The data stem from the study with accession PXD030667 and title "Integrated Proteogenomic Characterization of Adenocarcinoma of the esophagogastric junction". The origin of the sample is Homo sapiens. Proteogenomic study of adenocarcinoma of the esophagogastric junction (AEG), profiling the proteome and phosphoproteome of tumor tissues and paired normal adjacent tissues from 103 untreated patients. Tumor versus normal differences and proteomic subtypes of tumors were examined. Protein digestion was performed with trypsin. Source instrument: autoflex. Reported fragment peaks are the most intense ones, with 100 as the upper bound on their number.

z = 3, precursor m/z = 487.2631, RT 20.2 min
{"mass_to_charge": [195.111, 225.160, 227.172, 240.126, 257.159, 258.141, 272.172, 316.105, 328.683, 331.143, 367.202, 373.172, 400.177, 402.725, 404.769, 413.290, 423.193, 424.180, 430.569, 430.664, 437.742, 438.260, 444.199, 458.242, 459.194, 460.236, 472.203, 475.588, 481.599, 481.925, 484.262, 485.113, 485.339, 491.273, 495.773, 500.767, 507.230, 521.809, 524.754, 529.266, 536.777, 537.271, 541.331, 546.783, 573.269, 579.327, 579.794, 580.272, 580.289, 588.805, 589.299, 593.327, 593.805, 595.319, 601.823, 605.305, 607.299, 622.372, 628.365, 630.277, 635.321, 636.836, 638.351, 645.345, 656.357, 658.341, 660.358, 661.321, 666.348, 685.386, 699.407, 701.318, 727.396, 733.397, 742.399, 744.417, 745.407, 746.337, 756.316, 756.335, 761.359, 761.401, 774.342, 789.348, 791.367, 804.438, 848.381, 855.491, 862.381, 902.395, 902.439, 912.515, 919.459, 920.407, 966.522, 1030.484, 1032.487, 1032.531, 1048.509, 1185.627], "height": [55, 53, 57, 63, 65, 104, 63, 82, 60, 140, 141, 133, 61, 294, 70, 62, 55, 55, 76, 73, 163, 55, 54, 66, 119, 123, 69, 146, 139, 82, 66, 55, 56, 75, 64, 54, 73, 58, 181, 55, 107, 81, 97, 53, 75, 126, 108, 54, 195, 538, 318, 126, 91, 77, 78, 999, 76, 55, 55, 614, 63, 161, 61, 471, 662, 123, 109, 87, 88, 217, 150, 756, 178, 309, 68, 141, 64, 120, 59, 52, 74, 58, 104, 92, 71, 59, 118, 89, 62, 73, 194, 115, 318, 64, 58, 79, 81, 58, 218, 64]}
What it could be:
1. GLLKEDAKGC(+57.02)LQK	99%
Calculated monoisotopic mass: 1458.7864 Da; Precursor mass error: -13.0 ppm; Intensity explained: 50%; From protein: Laminin subunit alpha-2 (LAMA2, P24043); Location: 1961-1973; Observed mass: 1458.767 Da; Residues whose order the peaks leave open: G1-L2, Q12-K13
Matched peaks:
| m/z | ion |
|---|---|
| 605.305 | y5 |
| 656.357 | b6 |
| 588.805 | y10 2+ |
| 645.345 | y11 2+ |
| 919.459 | y8 |
| 733.397 | y6 |
| 402.725 | y7 2+ |
| 1048.509 | y9 |
| 580.289 | y10-NH3 2+ |
| 902.439 | y8-NH3 |
| 524.754 | y9 2+ |
| 727.396 | b7 |
| 636.836 | y11-NH3 2+ |
| 367.202 | y6 2+ |
| 331.143 | internal GC(+57.02)L |
| 481.599 | precursor-NH3 3+ |
| 373.172 | internal KED |
| 593.327 | b11 2+ |
| 460.236 | y8 2+ |
| 912.515 | b9 |
| 579.794 | y10-H2O 2+ |
| 536.777 | b10 2+ |
| 258.141 | y2-NH3 |
| 541.331 | b5 |
| 855.491 | b8 |
| 1030.484 | y9-H2O |
| 430.569 | y11 3+ |
| 257.159 | y2-H2O |
| 1185.627 | b11 |
| 638.351 | b6-H2O |
| 328.683 | b6 2+ |
| 804.438 | y7 |
| 628.365 | a6 |